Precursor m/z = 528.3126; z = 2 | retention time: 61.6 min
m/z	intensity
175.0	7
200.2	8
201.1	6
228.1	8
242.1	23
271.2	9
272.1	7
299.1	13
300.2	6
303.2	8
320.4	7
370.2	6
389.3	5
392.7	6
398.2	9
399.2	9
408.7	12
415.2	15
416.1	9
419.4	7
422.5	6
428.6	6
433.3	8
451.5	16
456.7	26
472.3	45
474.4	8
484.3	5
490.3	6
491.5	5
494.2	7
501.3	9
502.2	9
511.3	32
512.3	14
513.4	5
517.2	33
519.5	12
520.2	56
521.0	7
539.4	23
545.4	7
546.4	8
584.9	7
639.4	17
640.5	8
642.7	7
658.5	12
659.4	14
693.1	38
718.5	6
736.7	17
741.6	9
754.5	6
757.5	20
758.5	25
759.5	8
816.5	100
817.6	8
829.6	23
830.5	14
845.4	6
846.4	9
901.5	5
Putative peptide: AAGVVLELQR
Confidence in the match: confident, 99%
Mods: none; Calculated monoisotopic mass: 1054.6135 Da; Precursor error: -2.7 ppm; Protein: Glucose-6-phosphate isomerase (pgi, Q1CX51); Position in protein: 457-466; Precursor neutral mass: 1054.611 Da; Residues whose order the peaks leave open: A1-G3, E7-L8
Peak annotations:
m/z 175.0: y1
m/z 200.2: b3
m/z 271.2: a4
m/z 299.1: b4
m/z 303.2: y2
m/z 398.2: b5
m/z 511.3: b6
m/z 512.3: b6 isotope
m/z 519.5: precursor-H2O++
m/z 520.2: precursor-NH3++
m/z 545.4: y4
m/z 658.5: y5
m/z 757.5: y6

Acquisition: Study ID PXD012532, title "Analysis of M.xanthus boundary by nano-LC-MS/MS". The sample was prepared from Myxococcus xanthus DK 1622. Proteins were cut into peptides with trypsin. Spectra were recorded on LTQ Orbitrap Velos using CID fragmentation. Low-resolution MS/MS; allow 0.5 m/z on fragment masses.